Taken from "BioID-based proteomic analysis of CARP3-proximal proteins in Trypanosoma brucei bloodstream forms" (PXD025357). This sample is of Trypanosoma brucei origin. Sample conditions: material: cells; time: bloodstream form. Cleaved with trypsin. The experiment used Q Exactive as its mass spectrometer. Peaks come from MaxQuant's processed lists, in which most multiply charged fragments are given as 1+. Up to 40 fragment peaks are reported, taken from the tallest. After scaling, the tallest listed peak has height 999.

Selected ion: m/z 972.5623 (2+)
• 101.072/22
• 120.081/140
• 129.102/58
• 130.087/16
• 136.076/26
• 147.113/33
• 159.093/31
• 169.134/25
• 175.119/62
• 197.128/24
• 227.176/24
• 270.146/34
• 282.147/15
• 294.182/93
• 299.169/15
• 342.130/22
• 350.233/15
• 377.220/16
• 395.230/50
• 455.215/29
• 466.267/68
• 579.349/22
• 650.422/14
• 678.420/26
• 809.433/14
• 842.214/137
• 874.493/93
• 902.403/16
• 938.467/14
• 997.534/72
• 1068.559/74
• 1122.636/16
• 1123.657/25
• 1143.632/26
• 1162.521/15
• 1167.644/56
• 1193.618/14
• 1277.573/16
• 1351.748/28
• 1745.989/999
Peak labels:
y1: 147.113
y2: 294.182
y9: 997.534
y11: 1167.644
y17: 1745.989
y1-H2O: 129.102
y1-NH3: 130.087
internal VP-CO: 169.134
internal VP: 197.128
internal PPS: 282.147
internal PPSI: 395.230
internal PPSIA: 466.267
internal PPSIAL: 579.349
Imm-F: 120.081
Peptide: VVPPSIALVAGLESGFLFK
Match confidence: 0.90
Modified residues: none
Elemental formula: C94H150N20O24
Calculated monoisotopic mass: 1943.1132 Da
Mass error: -1.6 ppm
Intensity explained: 67%
Backbone bonds with an ion: 5 of 18
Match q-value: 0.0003
Order not shown by the fragments: P3-L8, V9-A10, G11-L17